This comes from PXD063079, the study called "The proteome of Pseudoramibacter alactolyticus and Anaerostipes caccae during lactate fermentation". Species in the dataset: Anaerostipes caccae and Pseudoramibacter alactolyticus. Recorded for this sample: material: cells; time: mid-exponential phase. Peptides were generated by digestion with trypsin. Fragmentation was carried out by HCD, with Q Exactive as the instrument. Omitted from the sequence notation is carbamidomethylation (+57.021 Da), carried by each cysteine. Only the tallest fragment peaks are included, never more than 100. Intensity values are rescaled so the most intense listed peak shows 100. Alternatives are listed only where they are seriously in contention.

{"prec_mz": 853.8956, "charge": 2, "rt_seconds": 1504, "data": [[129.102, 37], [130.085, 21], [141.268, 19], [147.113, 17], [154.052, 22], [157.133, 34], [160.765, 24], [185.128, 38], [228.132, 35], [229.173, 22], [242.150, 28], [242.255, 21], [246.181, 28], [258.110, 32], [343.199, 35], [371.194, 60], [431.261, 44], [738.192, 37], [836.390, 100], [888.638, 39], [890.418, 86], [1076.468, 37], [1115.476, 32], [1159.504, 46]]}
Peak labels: 147.113 is y1+, 246.181 is y2+, 431.261 is y5+, 890.418 is y9+, 1076.468 is y11+, 185.128 is b2+, 242.150 is b3+, 371.194 is b4+, 129.102 is y1-H2O+, 130.085 is y1-NH3+, 157.133 is a2+, 343.199 is a4+, 228.132 is int GAV, 258.110 is int AGE
Interpretation: LAGEIM[Oxidation]DACNNAGGAVK
Chance of being right: 99%
Not ruled out: none
Mods: oxidation on M6
Calculated mass: 1705.7764 Da
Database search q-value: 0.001
From protein: Small ribosomal subunit protein uS7 (rpsG, E6MHN6)
Species: Pseudoramibacter alactolyticus
Precursor neutral mass: 1705.777 Da